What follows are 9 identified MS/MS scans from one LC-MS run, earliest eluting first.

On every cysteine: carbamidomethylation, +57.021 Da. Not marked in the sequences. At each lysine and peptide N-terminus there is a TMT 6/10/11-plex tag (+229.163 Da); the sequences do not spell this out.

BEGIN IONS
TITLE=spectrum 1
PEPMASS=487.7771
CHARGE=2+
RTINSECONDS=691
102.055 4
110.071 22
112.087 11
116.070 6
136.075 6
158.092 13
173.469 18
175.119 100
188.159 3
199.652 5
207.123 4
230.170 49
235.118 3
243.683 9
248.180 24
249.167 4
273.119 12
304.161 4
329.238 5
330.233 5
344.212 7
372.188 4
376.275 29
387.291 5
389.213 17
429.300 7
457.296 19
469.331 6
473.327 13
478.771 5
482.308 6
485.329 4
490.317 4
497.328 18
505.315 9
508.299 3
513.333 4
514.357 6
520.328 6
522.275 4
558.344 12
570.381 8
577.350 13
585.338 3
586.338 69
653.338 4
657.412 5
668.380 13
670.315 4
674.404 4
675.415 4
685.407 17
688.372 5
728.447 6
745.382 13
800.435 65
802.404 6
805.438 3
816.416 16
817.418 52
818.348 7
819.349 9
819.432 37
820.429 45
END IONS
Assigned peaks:
175.119 y(1)
586.338 b(4)
800.435 b(6)
230.170 cleaved tag
457.296 b(3)
685.407 b(5)
389.213 y(3)
158.092 y(1)-NH3
558.344 a(4)
273.119 y(2)-NH3
112.087 imm(R-NH3)
344.212 b(2)
429.300 a(3)
478.771 p-H2O++
657.412 a(5)
372.188 y(3)-NH3
102.055 imm(E)
Peptide candidates:
#1 GGLEVDR (very high, 99%)
Mods: only the fixed ones; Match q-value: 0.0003; Organism: Chaetomium thermophilum; Order not shown by the fragments: G1-G2

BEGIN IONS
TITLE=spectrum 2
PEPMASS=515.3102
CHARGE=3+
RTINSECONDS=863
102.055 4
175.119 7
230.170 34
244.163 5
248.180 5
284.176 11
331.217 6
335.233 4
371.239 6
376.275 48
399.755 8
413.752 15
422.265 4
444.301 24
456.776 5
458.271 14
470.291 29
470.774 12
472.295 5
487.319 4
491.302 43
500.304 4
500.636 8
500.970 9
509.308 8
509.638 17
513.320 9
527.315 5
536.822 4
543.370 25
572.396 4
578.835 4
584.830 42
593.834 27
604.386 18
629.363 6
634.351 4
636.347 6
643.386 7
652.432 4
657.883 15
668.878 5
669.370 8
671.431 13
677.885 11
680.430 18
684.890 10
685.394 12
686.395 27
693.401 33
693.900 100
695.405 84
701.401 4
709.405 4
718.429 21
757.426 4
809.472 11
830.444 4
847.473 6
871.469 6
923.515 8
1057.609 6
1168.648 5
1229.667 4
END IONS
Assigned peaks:
376.275 y(1)
491.302 y(2)
584.830 b(8)++
230.170 cleaved tag
470.291 b(2)-NH3
718.429 y(4)
680.430 b(4)-NH3
604.386 y(3)
509.638 p-NH3+++
413.752 b(5)++
470.774 b(6)++
284.176 b(3)-NH3++
809.472 b(5)-NH3
923.515 b(6)-NH3
509.308 p-H2O+++
331.217 b(1)
847.473 y(5)
1057.609 y(7)
244.163 b(2)++
1168.648 b(8)
527.315 b(7)++
102.055 imm(E)
487.319 b(2)
830.444 y(5)-NH3
701.401 y(4)-NH3
Peptide candidates:
#1 TRPLENLDK (very high, 99%)
Mods: only the fixed ones; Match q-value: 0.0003; Organism: Chaetomium thermophilum; Order not shown by the fragments: P3-L4

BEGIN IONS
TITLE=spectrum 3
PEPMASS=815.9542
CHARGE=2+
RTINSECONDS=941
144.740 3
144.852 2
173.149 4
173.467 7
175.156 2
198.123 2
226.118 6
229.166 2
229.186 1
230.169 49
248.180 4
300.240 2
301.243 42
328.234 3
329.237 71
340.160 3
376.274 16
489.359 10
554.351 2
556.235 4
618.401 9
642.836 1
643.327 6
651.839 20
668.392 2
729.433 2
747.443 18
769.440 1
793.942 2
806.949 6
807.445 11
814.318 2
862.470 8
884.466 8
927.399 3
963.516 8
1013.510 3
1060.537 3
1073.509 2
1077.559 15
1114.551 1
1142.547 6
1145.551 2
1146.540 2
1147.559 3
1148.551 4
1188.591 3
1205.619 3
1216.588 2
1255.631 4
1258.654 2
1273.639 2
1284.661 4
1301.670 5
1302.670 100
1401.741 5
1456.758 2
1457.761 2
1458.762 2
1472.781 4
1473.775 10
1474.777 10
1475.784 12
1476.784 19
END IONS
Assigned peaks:
1302.670 y(9)
329.237 b(1)
230.169 cleaved tag
301.243 a(1)
651.839 y(9)++
747.443 y(4)
376.274 y(1)
1077.559 y(7)
807.445 p-NH3++
489.359 y(2)
618.401 y(3)
862.470 y(5)
884.466 b(6)
963.516 y(6)
806.949 p-H2O++
643.327 y(9)-NH3++
226.118 int(PQ)
1142.547 b(8)
1284.661 y(9)-H2O
556.235 int(PQNTD)
1255.631 b(9)
340.160 int(PQN)
1188.591 y(8)-NH3
1205.619 y(8)
1013.510 b(7)
1060.537 y(7)-NH3
554.351 b(3)
729.433 y(4)-H2O
668.392 b(4)
198.123 int(PQ-CO)
1114.551 a(8)
769.440 b(5)
642.836 y(9)-H2O++
Peptide candidates:
#1 VPQNTDEELK (very high, 99%)
Mods: only the fixed ones; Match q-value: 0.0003; Organism: Chaetomium thermophilum; Order not shown by the fragments: none

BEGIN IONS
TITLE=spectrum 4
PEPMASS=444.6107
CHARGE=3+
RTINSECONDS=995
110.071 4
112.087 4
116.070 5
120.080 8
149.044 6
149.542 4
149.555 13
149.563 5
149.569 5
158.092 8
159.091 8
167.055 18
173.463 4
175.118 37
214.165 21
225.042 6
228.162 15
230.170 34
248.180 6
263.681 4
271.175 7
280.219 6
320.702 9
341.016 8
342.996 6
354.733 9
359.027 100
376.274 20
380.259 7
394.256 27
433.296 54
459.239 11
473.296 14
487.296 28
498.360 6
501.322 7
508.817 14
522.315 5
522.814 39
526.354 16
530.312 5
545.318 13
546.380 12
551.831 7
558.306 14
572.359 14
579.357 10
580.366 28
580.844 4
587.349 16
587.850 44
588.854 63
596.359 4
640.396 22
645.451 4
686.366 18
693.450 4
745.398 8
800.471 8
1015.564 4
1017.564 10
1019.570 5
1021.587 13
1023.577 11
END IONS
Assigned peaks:
522.814 b(5)++
175.118 y(1)
230.170 cleaved tag
487.296 b(4)++
394.256 b(3)++
545.318 y(4)
579.357 b(6)++
745.398 y(6)
159.091 imm(W)
158.092 y(1)-NH3
271.175 y(2)-NH3
112.087 imm(R-NH3)
Peptide candidates:
#1 KAEWALR (very high, 98%)
Mods: only the fixed ones; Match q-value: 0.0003; Organism: Chaetomium thermophilum; Order not shown by the fragments: A2-E3

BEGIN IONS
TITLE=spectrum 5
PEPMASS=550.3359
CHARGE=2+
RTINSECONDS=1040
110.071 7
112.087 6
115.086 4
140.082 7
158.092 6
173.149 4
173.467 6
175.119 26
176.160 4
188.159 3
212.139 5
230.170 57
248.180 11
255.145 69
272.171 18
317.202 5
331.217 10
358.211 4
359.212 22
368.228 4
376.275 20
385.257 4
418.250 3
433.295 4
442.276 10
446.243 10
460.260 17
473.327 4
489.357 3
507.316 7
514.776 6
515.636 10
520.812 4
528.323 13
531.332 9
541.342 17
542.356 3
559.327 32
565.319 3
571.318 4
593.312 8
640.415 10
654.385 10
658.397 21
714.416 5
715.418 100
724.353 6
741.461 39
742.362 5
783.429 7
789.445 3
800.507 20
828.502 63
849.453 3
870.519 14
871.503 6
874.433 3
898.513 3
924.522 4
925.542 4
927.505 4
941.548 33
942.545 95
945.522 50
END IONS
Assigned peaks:
715.418 b(5)
255.145 y(2)-NH3
828.502 b(6)
230.170 cleaved tag
741.461 y(7)
559.327 b(3)
175.119 y(1)
359.212 b(1)
658.397 b(4)
800.507 a(6)
272.171 y(2)
541.342 y(5)
460.260 b(2)
640.415 y(6)
331.217 a(1)
442.276 y(4)
531.332 a(3)
158.092 y(1)-NH3
112.087 imm(R-NH3)
368.228 y(3)-NH3
385.257 y(3)
Peptide candidates:
#1 ETVVGLPR (very high, 99%)
Mods: only the fixed ones; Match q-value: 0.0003; Organism: Chaetomium thermophilum; Order not shown by the fragments: none

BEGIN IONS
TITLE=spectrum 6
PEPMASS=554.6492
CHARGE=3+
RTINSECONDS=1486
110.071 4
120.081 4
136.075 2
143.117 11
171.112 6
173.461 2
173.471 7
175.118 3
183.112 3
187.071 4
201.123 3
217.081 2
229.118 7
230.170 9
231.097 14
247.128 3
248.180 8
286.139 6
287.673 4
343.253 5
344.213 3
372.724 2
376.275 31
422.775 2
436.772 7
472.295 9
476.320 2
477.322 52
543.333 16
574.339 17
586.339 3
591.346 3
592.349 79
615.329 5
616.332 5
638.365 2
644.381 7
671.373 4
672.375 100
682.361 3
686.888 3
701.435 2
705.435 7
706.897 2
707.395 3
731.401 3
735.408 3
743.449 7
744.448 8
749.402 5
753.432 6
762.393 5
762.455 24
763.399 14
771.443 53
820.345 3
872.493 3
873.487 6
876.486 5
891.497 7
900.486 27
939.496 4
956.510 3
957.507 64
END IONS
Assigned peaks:
672.375 b(4)
592.349 y(3)
957.507 b(7)
771.443 b(5)
477.322 y(2)
376.275 y(1)
900.486 b(6)
762.455 y(5)
574.339 y(3)-H2O
543.333 b(3)
143.117 int(GL-CO)
230.170 cleaved tag
472.295 b(2)
744.448 y(5)-H2O
891.497 y(6)
229.118 int(EV)
644.381 a(4)
705.435 y(4)
743.449 a(5)
753.432 b(5)-H2O
286.139 int(VEG)
171.112 int(GL)
873.487 y(6)-H2O
343.253 b(1)
287.673 y(3)-H2O++
187.071 int(EG)
939.496 b(7)-H2O
872.493 a(6)
344.213 y(4)-H2O++
201.123 int(EV-CO)
217.081 int(DT)
372.724 y(5)-H2O++
Peptide candidates:
#1 LEAEVEGLDTK (very high, 99%)
Mods: only the fixed ones; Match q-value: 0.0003; Organism: Chaetomium thermophilum; Order not shown by the fragments: none

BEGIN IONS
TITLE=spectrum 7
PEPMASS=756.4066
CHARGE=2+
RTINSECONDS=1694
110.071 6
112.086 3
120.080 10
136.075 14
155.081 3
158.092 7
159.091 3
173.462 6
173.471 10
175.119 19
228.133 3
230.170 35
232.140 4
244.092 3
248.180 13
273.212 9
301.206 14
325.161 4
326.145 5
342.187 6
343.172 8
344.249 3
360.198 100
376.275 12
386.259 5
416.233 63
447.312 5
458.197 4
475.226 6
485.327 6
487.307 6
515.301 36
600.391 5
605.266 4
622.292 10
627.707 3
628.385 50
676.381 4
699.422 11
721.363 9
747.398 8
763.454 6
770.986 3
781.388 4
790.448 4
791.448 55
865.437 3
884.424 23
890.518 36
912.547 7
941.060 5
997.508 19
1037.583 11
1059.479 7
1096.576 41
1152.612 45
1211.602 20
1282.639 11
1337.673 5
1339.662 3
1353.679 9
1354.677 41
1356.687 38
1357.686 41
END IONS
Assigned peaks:
360.198 y(3)
416.233 b(2)
791.448 b(5)
628.385 b(4)
1152.612 b(8)
1096.576 y(9)
890.518 b(6)
515.301 b(3)
230.170 cleaved tag
884.424 y(7)
1211.602 y(10)
175.119 y(1)
997.508 y(8)
136.075 imm(Y)
301.206 b(1)
1037.583 b(7)
120.080 imm(F)
622.292 y(5)
273.212 a(1)
721.363 y(6)
747.398 p-H2O++
343.172 y(3)-NH3
158.092 y(1)-NH3
763.454 a(5)
342.187 y(3)-H2O
487.307 a(3)
475.226 y(4)
600.391 a(4)
232.140 y(2)
458.197 y(4)-NH3
605.266 y(5)-NH3
244.092 int(DQ)
112.086 imm(R-NH3)
Peptide candidates:
#1 ADVIYVFDQGR (very high, 99%)
Mods: only the fixed ones; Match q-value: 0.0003; Organism: Chaetomium thermophilum; Order not shown by the fragments: none

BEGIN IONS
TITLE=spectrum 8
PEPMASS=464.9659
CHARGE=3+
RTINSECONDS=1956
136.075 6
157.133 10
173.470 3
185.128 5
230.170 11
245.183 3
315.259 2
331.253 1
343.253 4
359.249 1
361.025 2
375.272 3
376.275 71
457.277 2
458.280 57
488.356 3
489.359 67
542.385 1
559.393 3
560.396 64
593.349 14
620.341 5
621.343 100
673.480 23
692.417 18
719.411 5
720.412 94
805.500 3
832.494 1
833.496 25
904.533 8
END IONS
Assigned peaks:
621.343 b(3)
720.412 b(4)
376.275 y(1)
489.359 y(2)
560.396 y(3)
458.280 b(2)
833.496 b(5)
673.480 y(4)
692.417 a(4)
593.349 a(3)
230.170 cleaved tag
157.133 int(LA-CO)
904.533 b(6)
136.075 imm(Y)
185.128 int(LA)
343.253 b(1)
245.183 y(2)++
805.500 a(5)
315.259 a(1)
359.249 y(1)-NH3
542.385 y(3)-H2O
Peptide candidates:
#1 LDYVLALK (very high, 99%)
Mods: only the fixed ones; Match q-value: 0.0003; Organism: Chaetomium thermophilum; Order not shown by the fragments: none

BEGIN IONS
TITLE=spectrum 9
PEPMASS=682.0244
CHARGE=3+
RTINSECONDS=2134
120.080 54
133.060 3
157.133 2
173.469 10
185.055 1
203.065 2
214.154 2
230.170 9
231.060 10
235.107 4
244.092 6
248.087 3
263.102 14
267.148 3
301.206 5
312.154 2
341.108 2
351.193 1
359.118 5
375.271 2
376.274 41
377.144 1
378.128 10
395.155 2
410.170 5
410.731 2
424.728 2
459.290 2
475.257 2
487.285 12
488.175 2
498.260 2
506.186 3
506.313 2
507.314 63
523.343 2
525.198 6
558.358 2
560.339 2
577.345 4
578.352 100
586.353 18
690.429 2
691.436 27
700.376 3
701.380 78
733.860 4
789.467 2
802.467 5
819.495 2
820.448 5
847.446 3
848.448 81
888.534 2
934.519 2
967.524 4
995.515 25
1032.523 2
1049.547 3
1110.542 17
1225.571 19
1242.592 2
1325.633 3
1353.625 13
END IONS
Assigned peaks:
578.352 y(3)
848.448 b(5)
701.380 b(4)
507.314 y(2)
120.080 imm(F)
376.274 y(1)
691.436 y(4)
995.515 b(6)
1225.571 b(8)
586.353 b(3)
1110.542 b(7)
263.102 int(DF)
1353.625 b(9)
487.285 b(2)
378.128 int(FDD)
231.060 int(DD)
230.170 cleaved tag
244.092 int(DQ)
525.198 int(DFFD)
410.170 int(DFF)
301.206 b(1)
359.118 int(DDQ)
820.448 a(5)
802.467 y(5)-NH3
967.524 a(6)
235.107 int(DF-CO)
506.186 int(FDDQ)
1325.633 a(9)
1049.547 y(7)
203.065 int(DD-CO)
819.495 y(5)
934.519 y(6)
459.290 a(2)
1032.523 y(7)-NH3
558.358 a(3)
560.339 y(3)-H2O
Peptide candidates:
#1 AWVDFFDDQLAMK (very high, 99%)
Mods: only the fixed ones; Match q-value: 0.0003; Organism: Chaetomium thermophilum; Order not shown by the fragments: none

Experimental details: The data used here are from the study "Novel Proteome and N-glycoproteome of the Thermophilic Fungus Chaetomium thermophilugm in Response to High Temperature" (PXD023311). The sample originates from Thermochaetoides thermophila. Sample details: strain: CGMCC 3.17990; material: mycelium; medium: CCM medium; time: 3 days growth; temperature: 30, 50 and 55 °C mixed in one TMT set; fraction: 4. Proteins were proteolysed with trypsin. The instrument was Q Exactive Plus, and the fragmentation method was HCD.